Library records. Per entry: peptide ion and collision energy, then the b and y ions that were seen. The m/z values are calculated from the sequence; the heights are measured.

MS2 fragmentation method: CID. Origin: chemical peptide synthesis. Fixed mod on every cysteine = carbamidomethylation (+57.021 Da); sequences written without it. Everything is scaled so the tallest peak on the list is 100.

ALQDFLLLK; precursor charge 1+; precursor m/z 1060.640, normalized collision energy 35
373.281	14	y3+
428.214	7	b4+
486.365	11	y4+
575.282	10	b5+
633.433	31	y5+
688.366	56	b6+
748.460	13	y6+
801.451	100	b7+
876.519	5	y7+
914.535	49	b8+

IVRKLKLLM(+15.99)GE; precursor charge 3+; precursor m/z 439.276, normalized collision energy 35
148.060	11	y1+
185.134	4	b3++
205.082	20	y2+
213.160	2	b2+
249.182	2	b4++
305.724	4	b5++
352.117	7	y3+
353.694	2	y6++
369.261	33	b3+
369.771	15	b6++
410.236	13	y7++
426.313	9	b7++
474.283	4	y8++
482.855	22	b8++
497.356	9	b4+
552.334	9	y9++
556.373	100	b9++
578.285	2	y5+
584.884	63	b10++
601.868	24	y10++
610.440	4	b5+
706.380	2	y6+

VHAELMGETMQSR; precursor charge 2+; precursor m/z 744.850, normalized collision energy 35
237.135	20	b2+
262.151	4	y2+
308.172	13	b3+
390.210	6	y3+
437.214	14	b4+
521.250	11	y4+
550.298	34	b5+
614.278	3	b11++
622.298	27	y5+
657.794	3	b12++
681.339	56	b6+
695.316	46	y12++
738.360	6	b7+
751.340	9	y6+
808.362	87	y7+
867.403	19	b8+
939.402	68	y8+
968.451	9	b9+
1052.486	33	y9+
1099.491	8	b10+
1181.529	30	y10+
1227.550	9	b11+
1252.566	100	y11+
1314.582	3	b12+

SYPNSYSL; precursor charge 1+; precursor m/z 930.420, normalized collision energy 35
462.198	5	b4+
549.230	5	b5+
680.325	100	y6+
712.294	17	b6+
799.326	8	b7+

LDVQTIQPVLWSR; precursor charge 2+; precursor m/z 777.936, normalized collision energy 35
262.151	7	y2+
328.187	3	b3+
379.221	2	y6++
443.251	3	y7++
448.230	24	y3+
456.245	5	b4+
557.293	10	b5+
561.314	12	y4+
614.346	8	y10++
660.383	1	y5+
663.880	9	y11++
670.377	37	b6+
721.394	12	y12++
757.436	86	y6+
798.436	18	b7+
885.494	100	y7+
895.488	1	b8+
994.557	7	b9+
998.578	25	y8+
1099.626	22	y9+
1107.641	16	b10+
1227.684	3	y10+
1293.720	13	b11+
1380.752	3	b12+

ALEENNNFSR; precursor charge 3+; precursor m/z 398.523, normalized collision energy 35
185.128	50	b2+
262.151	22	y2+
314.171	28	b3+
319.156	11	y5++
376.178	44	y6++
409.219	89	y3+
440.699	11	y7++
443.214	22	b4+
505.220	100	y8++
523.262	22	y4+
557.257	17	b5+
671.299	17	b6+

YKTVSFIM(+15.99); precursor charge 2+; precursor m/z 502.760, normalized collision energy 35
166.053	53	y1+
279.137	68	y2+
292.166	33	b2+
393.213	7	b3+
420.237	5	b7++
426.206	38	y3+
492.282	73	b4+
513.238	68	y4+
579.314	25	b5+
612.306	8	y5+
713.354	44	y6+
726.382	42	b6+
839.466	100	b7+
841.449	6	y7+

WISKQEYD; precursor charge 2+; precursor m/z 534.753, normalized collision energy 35
258.152	1	b4++
297.108	9	y2+
300.171	24	b2+
322.182	2	b5++
385.172	3	y6++
386.703	4	b6++
387.203	4	b3+
426.151	2	y3+
441.714	6	y7++
468.235	28	b7++
515.298	86	b4+
554.209	4	y4+
643.356	4	b5+
682.304	5	y5+
769.336	100	y6+
772.399	15	b6+
882.420	5	y7+
935.462	7	b7+

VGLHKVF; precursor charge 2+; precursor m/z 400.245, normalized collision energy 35
157.097	6	b2+
166.086	64	y1+
265.155	17	y2+
268.171	3	b5++
270.181	6	b3+
317.705	33	b6++
322.200	60	y5++
350.711	100	y6++
393.250	43	y3+
407.240	5	b4+
530.309	46	y4+
535.335	30	b5+
634.404	66	b6+
643.393	11	y5+
700.414	17	y6+

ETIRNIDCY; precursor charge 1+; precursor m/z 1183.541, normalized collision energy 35
500.283	4	b4+
614.326	3	b5+
727.410	3	b6+
842.437	100	b7+
953.451	2	y7+
1002.467	7	b8+
1054.499	9	y8+

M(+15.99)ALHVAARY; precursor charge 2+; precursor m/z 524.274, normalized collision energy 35
182.081	18	y1+
219.080	15	b2+
240.632	5	y4++
332.164	23	b3+
338.182	6	y2+
358.696	31	y6++
409.219	15	y3+
415.238	19	y7++
433.737	100	b8++
450.756	3	y8++
469.223	26	b4+
480.257	58	y4+
568.291	19	b5+
579.325	52	y5+
639.328	6	b6+
710.365	11	b7+
716.384	73	y6+
829.468	11	y7+
866.466	11	b8+
900.505	2	y8+

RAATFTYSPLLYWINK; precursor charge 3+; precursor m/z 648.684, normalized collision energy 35
261.156	12	y2+
324.677	1	b6++
374.240	14	y3+
400.230	2	b4+
406.208	5	b7++
418.737	5	y6++
449.725	42	b8++
475.279	1	y7++
498.251	9	b9++
523.805	80	y8++
547.299	9	b5+
554.793	32	b10++
560.319	46	y4+
567.321	19	y9++
611.335	100	b11++
692.867	51	b12++
723.382	56	y5+
785.906	32	b13++
811.410	28	b7+
836.466	26	y6+
842.448	51	b14++
858.953	5	y14++
898.442	39	b8+
899.470	54	b15++
949.551	4	y7+
1046.603	40	y8+
1108.579	7	b10+
1133.635	8	y9+
1221.663	2	b11+

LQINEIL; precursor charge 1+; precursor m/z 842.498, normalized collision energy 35
242.150	1	b2+
355.234	3	b3+
469.277	4	b4+
488.271	2	y4+
598.320	37	b5+
601.356	7	y5+
711.404	100	b6+
729.414	1	y6+